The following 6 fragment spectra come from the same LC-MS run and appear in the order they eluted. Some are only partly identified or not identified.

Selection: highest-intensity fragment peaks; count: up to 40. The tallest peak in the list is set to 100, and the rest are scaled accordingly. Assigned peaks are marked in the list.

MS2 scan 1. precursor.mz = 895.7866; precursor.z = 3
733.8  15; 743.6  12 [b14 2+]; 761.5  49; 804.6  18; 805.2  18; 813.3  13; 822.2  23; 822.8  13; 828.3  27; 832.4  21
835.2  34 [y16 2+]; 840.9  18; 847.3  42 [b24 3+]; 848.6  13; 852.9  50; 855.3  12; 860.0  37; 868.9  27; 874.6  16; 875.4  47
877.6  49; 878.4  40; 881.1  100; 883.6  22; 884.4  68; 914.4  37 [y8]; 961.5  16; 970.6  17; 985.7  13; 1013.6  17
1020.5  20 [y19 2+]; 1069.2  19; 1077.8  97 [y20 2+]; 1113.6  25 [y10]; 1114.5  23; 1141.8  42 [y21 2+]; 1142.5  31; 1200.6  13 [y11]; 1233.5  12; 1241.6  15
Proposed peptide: TTAEKN[+0.9840]TNRPAQATSQAGQNRPNTK, probability 0.30 or TTAEKNTNRPAQATSQAGQNRPNTK isolated at M+1, probability 0.30 or TTAEKNTNRPAQ[+0.9840]ATSQAGQNRPNTK, probability 0.10 or TTAEKNTN[+0.9840]RPAQATSQAGQNRPNTK, probability 0.10

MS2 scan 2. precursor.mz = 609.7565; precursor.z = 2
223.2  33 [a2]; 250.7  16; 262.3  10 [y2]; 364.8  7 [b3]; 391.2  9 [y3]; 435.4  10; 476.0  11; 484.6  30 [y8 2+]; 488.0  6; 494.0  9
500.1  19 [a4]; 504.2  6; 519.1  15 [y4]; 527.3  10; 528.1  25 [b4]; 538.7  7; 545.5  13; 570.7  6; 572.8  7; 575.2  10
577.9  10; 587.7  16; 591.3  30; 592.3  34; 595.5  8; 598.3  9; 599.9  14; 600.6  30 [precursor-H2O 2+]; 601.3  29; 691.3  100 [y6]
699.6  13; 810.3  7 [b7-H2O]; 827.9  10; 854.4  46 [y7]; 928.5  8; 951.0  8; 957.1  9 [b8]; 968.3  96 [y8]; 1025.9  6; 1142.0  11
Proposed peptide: SYNYGDQESR, probability 0.99

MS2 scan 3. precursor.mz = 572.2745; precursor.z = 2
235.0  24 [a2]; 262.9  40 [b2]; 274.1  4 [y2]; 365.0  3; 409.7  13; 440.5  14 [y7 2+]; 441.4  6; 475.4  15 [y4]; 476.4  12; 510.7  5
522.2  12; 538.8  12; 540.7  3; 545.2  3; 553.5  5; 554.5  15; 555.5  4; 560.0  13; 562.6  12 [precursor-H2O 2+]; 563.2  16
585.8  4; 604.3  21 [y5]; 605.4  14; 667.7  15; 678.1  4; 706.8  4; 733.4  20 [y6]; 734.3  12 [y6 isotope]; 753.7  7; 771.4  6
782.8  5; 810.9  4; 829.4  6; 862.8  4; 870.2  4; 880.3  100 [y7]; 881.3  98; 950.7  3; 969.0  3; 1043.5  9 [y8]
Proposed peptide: VYFEENSVR isolated at M+1, probability 0.75 or VYFEEN[+0.9840]SVR, probability 0.10
The 1 Da shift has two readings: isotope or deamidation.

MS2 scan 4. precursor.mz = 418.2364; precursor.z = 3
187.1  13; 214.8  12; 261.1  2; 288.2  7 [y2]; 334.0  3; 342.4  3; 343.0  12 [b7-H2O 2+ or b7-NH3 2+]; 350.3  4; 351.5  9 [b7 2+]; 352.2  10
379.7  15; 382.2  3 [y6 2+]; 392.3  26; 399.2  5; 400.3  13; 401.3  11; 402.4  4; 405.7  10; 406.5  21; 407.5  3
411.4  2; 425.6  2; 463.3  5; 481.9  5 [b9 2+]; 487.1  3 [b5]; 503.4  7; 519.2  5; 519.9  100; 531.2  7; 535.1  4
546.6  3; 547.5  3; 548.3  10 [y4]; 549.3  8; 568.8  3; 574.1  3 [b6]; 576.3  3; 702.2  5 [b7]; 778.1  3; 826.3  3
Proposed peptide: ASKAESQFLIR isolated at M+3, probability 0.90 or ASKAESQ[+0.9840]FLIR isolated at M+2, probability 0.10
The 1 Da shift has two readings: isotope or deamidation.

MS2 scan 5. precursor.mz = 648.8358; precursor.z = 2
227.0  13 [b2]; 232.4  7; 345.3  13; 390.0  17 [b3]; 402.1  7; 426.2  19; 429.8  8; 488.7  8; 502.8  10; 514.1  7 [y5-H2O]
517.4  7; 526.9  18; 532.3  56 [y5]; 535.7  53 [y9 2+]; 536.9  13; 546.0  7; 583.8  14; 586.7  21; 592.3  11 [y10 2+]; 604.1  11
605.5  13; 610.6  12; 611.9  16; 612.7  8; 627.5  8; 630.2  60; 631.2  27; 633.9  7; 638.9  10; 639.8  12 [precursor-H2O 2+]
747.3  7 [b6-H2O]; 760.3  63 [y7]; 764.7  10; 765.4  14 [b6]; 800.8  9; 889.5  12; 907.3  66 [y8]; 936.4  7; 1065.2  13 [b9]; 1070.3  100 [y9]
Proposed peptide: ILYFDLN[+0.9840]GQGR, probability 0.60 or ILYFDLNGQ[+0.9840]GR, probability 0.35
These differ only in where the modification sits.

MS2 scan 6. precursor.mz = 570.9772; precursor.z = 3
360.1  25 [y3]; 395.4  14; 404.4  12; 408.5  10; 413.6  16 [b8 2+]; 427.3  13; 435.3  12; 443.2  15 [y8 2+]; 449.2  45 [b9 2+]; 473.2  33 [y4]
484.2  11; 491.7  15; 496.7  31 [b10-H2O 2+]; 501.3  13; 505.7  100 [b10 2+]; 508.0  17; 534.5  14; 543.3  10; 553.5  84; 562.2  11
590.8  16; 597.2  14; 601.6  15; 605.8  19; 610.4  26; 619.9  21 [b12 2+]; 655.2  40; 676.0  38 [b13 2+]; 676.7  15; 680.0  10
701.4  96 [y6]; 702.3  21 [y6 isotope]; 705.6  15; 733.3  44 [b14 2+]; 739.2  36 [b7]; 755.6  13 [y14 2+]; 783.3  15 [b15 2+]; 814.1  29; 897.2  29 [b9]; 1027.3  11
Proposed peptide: NSVSHN[+0.9840]VSALDLLNVK, probability 0.65 or N[+0.9840]SVSHNVSALDLLNVK, probability 0.30
These differ only in where the modification sits.

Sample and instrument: This sample is of Trichococcus patagoniensis origin. The sample was digested using trypsin. Acquisition details: instrument LTQ Orbitrap, fragmentation CID. Low-resolution MS/MS; allow 0.5 m/z on fragment masses.